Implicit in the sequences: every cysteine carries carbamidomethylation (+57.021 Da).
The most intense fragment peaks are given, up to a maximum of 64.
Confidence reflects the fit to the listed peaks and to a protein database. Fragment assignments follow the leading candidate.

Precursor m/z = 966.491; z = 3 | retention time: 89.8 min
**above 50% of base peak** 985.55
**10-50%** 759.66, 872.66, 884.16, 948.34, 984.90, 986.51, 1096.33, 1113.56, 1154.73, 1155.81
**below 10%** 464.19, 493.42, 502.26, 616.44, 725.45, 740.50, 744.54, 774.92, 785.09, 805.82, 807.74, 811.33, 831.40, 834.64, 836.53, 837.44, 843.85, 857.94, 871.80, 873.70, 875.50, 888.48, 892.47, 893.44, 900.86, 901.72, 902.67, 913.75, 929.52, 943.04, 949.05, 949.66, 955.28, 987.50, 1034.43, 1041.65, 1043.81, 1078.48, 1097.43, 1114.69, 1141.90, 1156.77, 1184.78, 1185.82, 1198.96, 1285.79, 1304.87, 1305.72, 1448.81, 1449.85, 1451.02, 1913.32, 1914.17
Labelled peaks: 502.26: y4 | 616.44: y5 | 744.54: y6 | 831.40: y7 | 872.66: y16^2+ | 884.16: b16-H2O^2+ | 888.48: y8 | 893.44: b16^2+ | 948.34: b17-H2O^2+ | 984.90: b8 | 985.55: y9 | 986.51: y9 M+1 | 1034.43: b19^2+ | 1041.65: b9 | 1113.56: y10 | 1114.69: y10 M+1 | 1141.90: b21^2+ | 1154.73: b10 | 1155.81: b10 M+1 | 1184.78: y11 | 1285.79: y12 | 1304.87: b24^2+ | 1448.81: y13 | 1449.85: b13 | 1451.02: b13 M+1 | 1913.32: b17
Interpretation: LKNQCVQLGIPVVYTAQPGSQNPDDR (0.99)
Modified residues: only the fixed ones; Molecular formula: C124H201N37O41S; Explained intensity: 64%; Bond coverage: 14 of 25; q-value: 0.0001; Taxon: Bacillus subtilis; Measured neutral mass: 2896.451 Da

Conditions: The analysed material came from Bacillus subtilis subsp. subtilis str. 168. The digest was prepared with trypsin. Fragmentation type: CID. Fragment m/z values are accurate only to about 0.5.